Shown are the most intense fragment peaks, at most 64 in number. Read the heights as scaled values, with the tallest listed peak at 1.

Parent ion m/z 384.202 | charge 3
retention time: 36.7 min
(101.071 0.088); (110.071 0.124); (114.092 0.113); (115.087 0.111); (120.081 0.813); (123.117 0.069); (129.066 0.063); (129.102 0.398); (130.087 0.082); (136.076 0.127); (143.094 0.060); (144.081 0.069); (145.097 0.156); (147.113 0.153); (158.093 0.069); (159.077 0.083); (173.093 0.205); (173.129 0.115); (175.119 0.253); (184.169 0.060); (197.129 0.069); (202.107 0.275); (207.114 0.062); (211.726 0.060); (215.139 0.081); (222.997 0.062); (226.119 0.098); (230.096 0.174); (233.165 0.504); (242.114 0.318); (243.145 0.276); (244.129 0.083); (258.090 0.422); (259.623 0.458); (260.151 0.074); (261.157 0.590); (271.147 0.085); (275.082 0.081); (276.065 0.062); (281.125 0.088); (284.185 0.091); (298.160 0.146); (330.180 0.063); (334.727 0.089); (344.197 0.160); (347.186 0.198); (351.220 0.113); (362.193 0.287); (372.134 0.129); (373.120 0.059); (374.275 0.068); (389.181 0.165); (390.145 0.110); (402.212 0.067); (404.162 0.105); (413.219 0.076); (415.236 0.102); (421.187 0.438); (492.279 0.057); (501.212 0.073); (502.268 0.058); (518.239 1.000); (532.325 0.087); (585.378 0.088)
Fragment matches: 120.081 -> Imm-F | 129.102 -> y1-H2O | 130.087 -> y1-NH3 | 145.097 -> TA-CO internal | 147.113 -> y1 | 159.077 -> AS internal | 173.093 -> TA internal | 197.129 -> IT-H2O internal | 215.139 -> IT internal | 230.096 -> PC[Carbamidomethyl]-CO internal | 233.165 -> a2 | 243.145 -> y2-H2O | 244.129 -> y2-NH3 | 258.090 -> PC[Carbamidomethyl] internal | 259.623 -> y4²⁺ | 261.157 -> b2 | 275.082 -> C[Carbamidomethyl]N internal | 344.197 -> b3-H2O | 372.134 -> PC[Carbamidomethyl]N internal | 404.162 -> y3-NH3 | 415.236 -> b4-H2O | 421.187 -> y3 | 501.212 -> y4-NH3 | 502.268 -> y9²⁺ | 518.239 -> y4
First choice: FITASLPC[Carbamidomethyl]NK (very strong, 99%)
Modifications: carbamidomethylation on C8 | Chemical formula: C51H83N13O15S | Bonds covered: 5 of 9 | Measured neutral mass: 1149.584 Da

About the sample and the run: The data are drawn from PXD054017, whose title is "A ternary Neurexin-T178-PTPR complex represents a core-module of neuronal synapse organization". The study's record names Mus musculus and Rattus norvegicus. Digestion enzyme: trypsin.